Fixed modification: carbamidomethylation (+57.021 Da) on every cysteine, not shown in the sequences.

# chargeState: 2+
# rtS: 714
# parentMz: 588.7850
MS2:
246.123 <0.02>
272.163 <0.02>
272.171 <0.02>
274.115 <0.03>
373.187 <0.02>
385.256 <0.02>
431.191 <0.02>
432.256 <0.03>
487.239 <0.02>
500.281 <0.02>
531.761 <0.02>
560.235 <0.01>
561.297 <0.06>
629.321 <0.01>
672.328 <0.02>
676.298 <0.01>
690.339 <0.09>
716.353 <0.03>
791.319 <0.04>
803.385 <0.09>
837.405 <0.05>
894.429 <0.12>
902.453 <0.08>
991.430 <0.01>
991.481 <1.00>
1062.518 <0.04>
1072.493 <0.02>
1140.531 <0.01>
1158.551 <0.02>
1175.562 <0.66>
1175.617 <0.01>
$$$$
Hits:
  NAPGFEESVAR (0.99)
Mods: none; Molecular formula: C50H77N15O18; Explained intensity: 56%; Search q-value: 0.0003; Protein's organism: Akkermansia muciniphila; Order taken from the database: S8-R11
Peak identities: y9 991.48 | y8 894.43 | y6 690.34 | y5 561.30 | y7 837.41 | y10 1062.52 | y4 432.26 | internal APGF 373.19 | internal PGFE 431.19 | y10^2+ 531.76 | y6-H2O 672.33 | internal PGFEE 560.24

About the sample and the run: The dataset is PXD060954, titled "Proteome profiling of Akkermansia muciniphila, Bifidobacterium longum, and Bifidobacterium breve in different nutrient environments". Sample source (organism): Akkermansia muciniphila ATCC BAA-835. The sample: strain: ATCC BAA-835; treatment: monoculture; medium: BHI base medium; material: cell pellet; time: 24 h. Cleavage enzyme: trypsin. The instrument was timsTOF Pro.